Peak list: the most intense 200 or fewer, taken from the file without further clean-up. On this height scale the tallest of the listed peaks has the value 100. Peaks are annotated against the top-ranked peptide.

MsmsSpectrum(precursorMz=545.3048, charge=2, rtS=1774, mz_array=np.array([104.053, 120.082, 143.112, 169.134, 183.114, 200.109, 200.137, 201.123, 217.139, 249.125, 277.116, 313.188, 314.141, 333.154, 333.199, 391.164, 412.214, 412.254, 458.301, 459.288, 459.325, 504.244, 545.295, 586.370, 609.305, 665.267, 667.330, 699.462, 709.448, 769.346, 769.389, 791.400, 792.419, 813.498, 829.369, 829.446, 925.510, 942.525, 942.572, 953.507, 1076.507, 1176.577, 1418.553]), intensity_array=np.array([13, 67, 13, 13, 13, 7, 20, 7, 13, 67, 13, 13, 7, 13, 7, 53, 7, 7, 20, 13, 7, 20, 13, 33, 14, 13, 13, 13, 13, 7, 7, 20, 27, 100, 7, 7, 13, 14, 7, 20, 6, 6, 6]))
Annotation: y4 (458.301); y5 (586.370); y6 (699.462); y7 (813.498); y8 (942.525); b2 (277.116); b3 (391.164); b4 (504.244); y8-NH3 (925.510); a2 (249.125); internal LQA (313.188); internal QALV (412.254); F immonium (120.082)
Possible identities:
- FENLQALVR - 98%
Mods: none
Theoretical neutral mass: 1088.5978 Da
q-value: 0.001
Neutral mass: 1088.595 Da
Order not shown by the fragments: A6-R9

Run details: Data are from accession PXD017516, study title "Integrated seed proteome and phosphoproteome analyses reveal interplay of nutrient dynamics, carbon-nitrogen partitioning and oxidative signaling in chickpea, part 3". Taxon: Cicer arietinum. Phenol extraction with methanolic ammonium acetate precipitation, TFE-based in-solution trypsin digestion, TiO2 phosphopeptide enrichment; LC-MS/MS on TripleTOF 6600. Proteins were proteolysed with trypsin. The measurements were made on TripleTOF 6600.